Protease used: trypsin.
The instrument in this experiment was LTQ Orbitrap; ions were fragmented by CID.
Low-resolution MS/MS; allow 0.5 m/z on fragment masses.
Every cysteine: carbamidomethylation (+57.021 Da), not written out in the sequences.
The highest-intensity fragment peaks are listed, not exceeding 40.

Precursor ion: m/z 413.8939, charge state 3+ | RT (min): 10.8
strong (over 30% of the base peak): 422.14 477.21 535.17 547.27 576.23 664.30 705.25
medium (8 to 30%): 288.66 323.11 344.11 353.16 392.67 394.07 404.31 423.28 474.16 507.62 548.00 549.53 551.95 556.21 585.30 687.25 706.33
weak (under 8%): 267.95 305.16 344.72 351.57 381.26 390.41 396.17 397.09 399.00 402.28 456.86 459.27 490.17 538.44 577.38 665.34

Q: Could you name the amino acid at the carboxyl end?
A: Residue: lysine (K).

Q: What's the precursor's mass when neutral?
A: It comes to 1238.660 Da, via (m/z − 1.00728) × 3.

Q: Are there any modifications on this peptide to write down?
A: None to report.

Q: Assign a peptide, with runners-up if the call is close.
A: HGQVLEVSKDK
Confidence in the match: 0.99

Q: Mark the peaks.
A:
ion	m/z
y5 2+	288.66
b3-H2O	305.16
b3	323.11
y6 2+	353.16
b4	422.14
b4 13C	423.28
y4	477.21
b5	535.17
b10 2+	547.27
y10 2+	551.95
y5	576.23
y5 13C	577.38
b6	664.30
b6 13C	665.34
y6	705.25
y6 13C	706.33